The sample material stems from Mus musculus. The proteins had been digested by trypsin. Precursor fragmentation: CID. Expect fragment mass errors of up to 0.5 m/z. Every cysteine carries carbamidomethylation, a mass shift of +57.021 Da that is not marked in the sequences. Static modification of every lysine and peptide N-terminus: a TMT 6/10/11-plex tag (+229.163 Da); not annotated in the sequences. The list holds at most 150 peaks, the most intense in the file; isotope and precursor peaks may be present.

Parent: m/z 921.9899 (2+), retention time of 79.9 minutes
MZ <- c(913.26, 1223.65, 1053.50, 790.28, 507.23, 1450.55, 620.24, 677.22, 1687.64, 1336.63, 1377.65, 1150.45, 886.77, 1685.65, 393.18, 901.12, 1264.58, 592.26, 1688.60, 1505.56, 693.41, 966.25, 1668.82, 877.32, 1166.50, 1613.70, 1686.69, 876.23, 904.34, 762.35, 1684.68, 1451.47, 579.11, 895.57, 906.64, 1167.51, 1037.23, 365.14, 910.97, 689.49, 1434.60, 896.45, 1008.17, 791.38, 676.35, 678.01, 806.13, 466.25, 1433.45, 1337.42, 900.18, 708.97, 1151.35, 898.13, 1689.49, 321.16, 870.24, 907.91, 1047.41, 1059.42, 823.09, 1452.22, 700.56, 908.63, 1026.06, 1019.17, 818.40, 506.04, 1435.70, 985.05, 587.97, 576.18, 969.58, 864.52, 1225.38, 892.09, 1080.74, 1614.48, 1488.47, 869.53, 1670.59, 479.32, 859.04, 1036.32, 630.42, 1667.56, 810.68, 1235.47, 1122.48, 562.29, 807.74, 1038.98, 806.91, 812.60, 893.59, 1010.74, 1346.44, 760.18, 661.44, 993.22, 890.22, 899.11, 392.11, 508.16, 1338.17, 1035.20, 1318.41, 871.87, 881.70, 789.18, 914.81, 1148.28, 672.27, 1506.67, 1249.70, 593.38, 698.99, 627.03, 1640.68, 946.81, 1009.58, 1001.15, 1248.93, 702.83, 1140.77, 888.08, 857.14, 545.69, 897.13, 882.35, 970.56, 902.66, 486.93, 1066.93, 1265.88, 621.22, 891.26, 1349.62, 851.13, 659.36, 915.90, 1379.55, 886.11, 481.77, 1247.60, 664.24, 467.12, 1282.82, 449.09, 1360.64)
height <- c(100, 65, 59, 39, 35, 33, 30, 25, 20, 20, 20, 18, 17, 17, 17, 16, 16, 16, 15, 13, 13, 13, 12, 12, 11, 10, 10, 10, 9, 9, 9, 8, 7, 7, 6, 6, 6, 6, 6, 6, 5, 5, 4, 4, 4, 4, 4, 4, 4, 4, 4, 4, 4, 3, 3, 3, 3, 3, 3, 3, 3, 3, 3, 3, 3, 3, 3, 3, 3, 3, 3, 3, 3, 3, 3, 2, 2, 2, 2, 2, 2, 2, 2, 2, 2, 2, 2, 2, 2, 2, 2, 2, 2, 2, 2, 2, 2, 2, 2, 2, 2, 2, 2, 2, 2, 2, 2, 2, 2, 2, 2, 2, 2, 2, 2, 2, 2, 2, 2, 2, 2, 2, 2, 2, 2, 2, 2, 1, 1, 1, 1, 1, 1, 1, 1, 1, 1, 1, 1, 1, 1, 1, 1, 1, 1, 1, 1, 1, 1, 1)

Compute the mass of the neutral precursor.
1841.965 Da. Working: subtract the proton mass 1.00728 from the m/z, then multiply by 2.

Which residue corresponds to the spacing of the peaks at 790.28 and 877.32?
The residue matching the gap of 87.04 is serine (S), residue mass 87.03.

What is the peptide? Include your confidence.
1. YNLGISCINLGAYR (prob. 99%)

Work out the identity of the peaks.
913.26 (p-H2O++), 1223.65 (y11+), 1053.50 (y9+), 790.28 (b5+), 507.23 (b2+), 1450.55 (y13+), 620.24 (b3+), 677.22 (b4+), 1336.63 (y12+), 1377.65 (b10+), 1150.45 (b8+), 393.18 (b1+), 1264.58 (b9+), 592.26 (a3+), 1505.56 (b12+), 693.41 (y6+), 966.25 (y8+), 1668.82 (b13+), 877.32 (b6+), 1166.50 (y10+), 762.35 (a5+), 1451.47 (y13+ isotope), 579.11 (y5+), 1167.51 (y10+ isotope), 365.14 (a1+), 1434.60 (b11+), 791.38 (b5+ isotope), 676.35 (y6-NH3+), 466.25 (y4+), 1151.35 (b8+ isotope), 321.16 (y2-NH3+), 1435.70 (b11+ isotope), 479.32 (a2+), 1036.32 (y9-NH3+), 562.29 (y5-NH3+), 508.16 (b2+ isotope), 1506.67 (b12+ isotope), 621.22 (b3+ isotope), 467.12 (y4+ isotope)

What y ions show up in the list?
y4, y5, y6, y8, y9, y10, y11, y12 and y13.